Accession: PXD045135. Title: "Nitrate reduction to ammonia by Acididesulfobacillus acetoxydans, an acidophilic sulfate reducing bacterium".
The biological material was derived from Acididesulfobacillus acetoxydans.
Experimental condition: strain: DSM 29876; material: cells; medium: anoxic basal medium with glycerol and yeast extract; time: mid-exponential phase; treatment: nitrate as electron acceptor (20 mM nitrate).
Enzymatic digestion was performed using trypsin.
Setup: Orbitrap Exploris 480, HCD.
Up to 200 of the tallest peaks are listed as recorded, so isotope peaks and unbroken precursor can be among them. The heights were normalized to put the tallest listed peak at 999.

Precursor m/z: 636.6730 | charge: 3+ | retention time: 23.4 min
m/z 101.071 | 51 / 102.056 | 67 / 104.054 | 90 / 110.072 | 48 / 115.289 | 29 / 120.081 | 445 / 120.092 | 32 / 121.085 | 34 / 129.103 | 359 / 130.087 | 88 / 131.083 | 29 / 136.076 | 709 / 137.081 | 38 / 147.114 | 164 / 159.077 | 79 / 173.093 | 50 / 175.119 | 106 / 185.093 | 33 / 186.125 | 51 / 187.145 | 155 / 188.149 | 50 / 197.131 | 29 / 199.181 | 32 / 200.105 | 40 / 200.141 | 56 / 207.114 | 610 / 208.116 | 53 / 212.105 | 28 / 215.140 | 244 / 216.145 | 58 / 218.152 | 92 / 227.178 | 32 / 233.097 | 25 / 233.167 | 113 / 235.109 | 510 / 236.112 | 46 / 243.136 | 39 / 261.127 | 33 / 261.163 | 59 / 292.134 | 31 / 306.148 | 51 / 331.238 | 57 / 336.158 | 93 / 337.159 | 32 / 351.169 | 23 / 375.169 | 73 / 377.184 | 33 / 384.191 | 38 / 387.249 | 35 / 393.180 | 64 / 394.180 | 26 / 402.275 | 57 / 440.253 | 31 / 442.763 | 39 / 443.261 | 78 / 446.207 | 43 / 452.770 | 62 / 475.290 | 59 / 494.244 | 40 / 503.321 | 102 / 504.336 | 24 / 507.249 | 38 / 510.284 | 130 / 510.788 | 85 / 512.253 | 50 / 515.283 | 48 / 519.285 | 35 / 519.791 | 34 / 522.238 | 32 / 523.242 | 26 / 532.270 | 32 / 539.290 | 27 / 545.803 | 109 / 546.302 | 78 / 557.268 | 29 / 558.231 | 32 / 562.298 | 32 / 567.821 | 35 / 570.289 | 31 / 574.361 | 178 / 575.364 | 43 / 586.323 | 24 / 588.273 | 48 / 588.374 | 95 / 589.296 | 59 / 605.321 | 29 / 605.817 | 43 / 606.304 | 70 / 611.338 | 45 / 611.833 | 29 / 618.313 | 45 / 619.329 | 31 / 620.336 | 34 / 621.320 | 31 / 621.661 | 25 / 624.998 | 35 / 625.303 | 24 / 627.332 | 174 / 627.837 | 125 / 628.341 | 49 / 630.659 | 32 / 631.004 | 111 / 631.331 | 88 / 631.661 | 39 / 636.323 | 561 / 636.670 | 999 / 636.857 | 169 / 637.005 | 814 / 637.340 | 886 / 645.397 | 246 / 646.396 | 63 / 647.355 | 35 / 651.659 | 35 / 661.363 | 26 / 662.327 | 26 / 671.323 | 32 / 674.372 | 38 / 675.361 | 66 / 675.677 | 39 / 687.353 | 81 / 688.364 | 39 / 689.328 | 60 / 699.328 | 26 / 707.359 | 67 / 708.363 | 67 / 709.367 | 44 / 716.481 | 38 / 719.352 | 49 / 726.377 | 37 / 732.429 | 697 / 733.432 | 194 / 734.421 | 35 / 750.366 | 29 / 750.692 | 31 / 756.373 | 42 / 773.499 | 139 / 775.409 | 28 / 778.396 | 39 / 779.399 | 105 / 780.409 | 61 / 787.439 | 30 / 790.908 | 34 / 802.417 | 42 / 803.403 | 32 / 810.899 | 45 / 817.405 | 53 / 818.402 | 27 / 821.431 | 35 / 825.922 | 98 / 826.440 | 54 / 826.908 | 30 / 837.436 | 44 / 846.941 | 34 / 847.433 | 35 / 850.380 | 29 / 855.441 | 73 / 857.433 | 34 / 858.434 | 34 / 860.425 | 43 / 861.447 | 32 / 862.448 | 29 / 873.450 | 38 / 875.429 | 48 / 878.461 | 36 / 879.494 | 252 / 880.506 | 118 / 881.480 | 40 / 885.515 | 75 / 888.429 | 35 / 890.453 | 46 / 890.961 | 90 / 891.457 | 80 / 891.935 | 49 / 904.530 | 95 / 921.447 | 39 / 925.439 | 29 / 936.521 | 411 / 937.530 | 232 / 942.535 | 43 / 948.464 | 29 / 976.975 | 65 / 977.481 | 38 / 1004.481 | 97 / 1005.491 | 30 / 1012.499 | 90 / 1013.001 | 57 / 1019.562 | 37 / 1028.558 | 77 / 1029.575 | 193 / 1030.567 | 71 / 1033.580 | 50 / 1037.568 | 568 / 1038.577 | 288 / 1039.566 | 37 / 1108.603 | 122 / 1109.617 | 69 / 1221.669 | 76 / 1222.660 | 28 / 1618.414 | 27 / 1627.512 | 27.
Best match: KAQEMVSTEMGKLTGGLK
ID confidence: 90%
Not ruled out: -
Modified residues: none; Precursor mass error: +6.0 ppm; Matched intensity: 27%; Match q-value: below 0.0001; From protein: Nucleoid-associated protein DEACI_0491 (DEACI_0491, A0A8S0XUY3); Protein's organism: Acididesulfobacillus acetoxydans; Observed mass: 1906.997 Da; Order not shown by the fragments: T14-L17
Explained peaks: imm(Q) = 101.07, imm(E) = 102.06, imm(M) = 104.05, y1-H2O+ = 129.10, y1-NH3+ = 130.09, y1+ = 147.11, b2+ = 200.14, y8++ = 387.25, y9++ = 452.77, y5+ = 475.29, y11++ = 567.82, b5+ = 588.27, y6+ = 588.37, y12++ = 611.34, parent-H2O+++ = 630.66, parent-NH3+++ = 631.00, parent+++ = 636.67, parent+++ M+1 = 637.01, parent+++ M+2 = 637.34, b6+ = 687.35, y7+ = 716.48, y14++ = 726.38, b7-H2O+ = 756.37, y8+ = 773.50, y15++ = 790.91, a8+ = 847.43, b8-H2O+ = 857.43, b8-H2O+ M+1 = 858.43, b8+ = 875.43, y17++ = 890.45, y17++ M+1 = 890.96, y17++ M+2 = 891.46, y9+ = 904.53, b9+ = 1004.48, b9+ M+1 = 1005.49, y10+ = 1033.58, y12+ = 1221.67
Another precursor seems to contribute: YATGFSAATALAK (2+, m/z 636.34): y2+ = 218.15, b2+ = 235.11, y3+ = 331.24, b3+ = 336.16, b4+ = 393.18, y4+ = 402.28, y5+ = 503.32, y6+ = 574.36, y7+ = 645.40, y8+ = 732.43, y9+ = 879.49, y10+ = 936.52, y11+ = 1037.57, y12+ = 1108.60